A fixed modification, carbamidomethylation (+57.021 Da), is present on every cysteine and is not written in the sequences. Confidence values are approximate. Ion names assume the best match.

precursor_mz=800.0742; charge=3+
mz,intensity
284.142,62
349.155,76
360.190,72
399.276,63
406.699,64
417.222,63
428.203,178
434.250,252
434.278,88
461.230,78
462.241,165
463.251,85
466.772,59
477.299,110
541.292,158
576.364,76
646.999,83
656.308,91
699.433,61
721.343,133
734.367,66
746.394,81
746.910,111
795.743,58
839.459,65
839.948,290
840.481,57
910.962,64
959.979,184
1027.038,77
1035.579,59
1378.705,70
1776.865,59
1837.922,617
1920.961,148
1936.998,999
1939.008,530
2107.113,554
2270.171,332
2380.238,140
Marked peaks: b4 = 349.16, b5 = 462.24, y8++ = 466.77, y5 = 576.36, b7 = 721.34, y13++ = 746.39, y15++ = 839.46, y16-NH3++ = 910.96, y12 = 1378.71, y16 = 1837.92, y17 = 1937.00, y19 = 2107.11, y20 = 2270.17
Call: GAYGIVCSVLDTETNELVAMKK
Assignment confidence: probable
Mods: only the fixed ones; Monoisotopic mass: 2397.1920 Da; Mass error: +3.7 ppm; Explained intensity: 50%; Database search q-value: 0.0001; Observed mass: 2397.201 Da

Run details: Organism of origin: Arabidopsis thaliana. The sample: material: seedlings; time: 10 days; extract: anti-GFP immunoprecipitation. Proteins were subjected to digestion with trypsin. MS instrument: timsTOF Pro | fragmentation: CID.